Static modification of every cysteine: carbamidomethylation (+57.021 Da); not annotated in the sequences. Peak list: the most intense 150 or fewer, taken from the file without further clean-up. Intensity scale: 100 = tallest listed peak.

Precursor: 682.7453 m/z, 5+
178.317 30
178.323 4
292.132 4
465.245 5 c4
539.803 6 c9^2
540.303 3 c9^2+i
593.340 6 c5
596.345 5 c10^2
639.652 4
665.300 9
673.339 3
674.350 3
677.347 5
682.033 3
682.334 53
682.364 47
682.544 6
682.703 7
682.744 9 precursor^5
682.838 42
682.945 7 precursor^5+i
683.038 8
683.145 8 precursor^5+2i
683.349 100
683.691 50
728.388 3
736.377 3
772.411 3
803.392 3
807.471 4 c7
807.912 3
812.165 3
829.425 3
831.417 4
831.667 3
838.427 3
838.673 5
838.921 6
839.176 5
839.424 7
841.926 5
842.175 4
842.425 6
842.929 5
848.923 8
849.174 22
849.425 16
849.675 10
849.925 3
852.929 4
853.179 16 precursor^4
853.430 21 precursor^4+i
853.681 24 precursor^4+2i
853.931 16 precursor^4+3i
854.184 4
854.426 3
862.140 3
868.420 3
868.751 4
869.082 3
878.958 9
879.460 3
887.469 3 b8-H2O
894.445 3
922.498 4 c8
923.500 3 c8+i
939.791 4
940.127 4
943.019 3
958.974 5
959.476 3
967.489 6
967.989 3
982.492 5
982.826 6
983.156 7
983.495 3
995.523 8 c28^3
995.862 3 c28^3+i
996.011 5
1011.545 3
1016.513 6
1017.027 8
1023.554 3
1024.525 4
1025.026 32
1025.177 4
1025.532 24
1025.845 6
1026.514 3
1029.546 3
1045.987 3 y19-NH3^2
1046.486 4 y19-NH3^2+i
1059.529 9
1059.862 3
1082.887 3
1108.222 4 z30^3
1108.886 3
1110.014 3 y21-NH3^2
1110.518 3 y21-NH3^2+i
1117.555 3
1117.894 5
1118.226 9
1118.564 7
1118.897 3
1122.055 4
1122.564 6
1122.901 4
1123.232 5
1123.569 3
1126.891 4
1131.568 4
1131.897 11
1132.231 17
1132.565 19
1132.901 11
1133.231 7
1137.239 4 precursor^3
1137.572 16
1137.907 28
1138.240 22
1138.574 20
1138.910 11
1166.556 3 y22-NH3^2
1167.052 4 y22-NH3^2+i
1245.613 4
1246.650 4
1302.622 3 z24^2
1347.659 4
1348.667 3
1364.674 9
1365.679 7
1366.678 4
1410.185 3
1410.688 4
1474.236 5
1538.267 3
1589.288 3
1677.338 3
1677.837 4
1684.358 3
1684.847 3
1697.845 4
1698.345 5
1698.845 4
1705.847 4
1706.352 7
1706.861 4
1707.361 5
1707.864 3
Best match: AFTQKTIDRLAGKPTHINVSVVM(+15.99)AEADGTCY (90%)
Modifications: oxidation on M23; Chemical formula: C147H237N41O48S2; Precursor error: +2.8 ppm; Explained intensity: 15%; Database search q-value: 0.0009; Source protein: Immunoglobulin alpha-2 heavy chain (P0DOX2); Protein positions: 425-455; Organism: Homo sapiens; Stretches of unproven order: F2-Q4, T6-I7, A11-G28, T29-Y31

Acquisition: This one is from Homo sapiens. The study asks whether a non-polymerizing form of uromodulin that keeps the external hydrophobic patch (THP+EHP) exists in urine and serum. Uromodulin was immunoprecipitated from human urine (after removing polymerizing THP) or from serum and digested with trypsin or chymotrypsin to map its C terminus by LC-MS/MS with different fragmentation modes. Enzyme: chymotrypsin. Fragmentation technique: EThcD.